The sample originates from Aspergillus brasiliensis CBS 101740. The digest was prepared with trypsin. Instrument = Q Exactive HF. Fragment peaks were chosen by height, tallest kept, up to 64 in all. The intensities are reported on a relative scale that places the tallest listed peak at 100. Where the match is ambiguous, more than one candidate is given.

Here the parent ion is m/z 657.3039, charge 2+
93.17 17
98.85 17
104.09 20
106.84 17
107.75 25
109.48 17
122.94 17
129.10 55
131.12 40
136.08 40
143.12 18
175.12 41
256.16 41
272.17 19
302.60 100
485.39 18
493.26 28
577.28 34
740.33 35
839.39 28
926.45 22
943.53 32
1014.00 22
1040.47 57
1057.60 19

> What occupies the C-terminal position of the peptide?
Arginine, R.

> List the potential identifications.
LC[Carbamidomethyl]NSVYIC[Carbamidomethyl]ER
Probability correct: 0.99

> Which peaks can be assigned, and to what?
175.12 = y(1), 577.28 = y(4), 740.33 = y(5), 839.39 = y(6), 926.45 = y(7), 1040.47 = y(8), 136.08 = immonium Y

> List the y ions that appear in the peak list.
y1, y4, y5, y6, y7 and y8.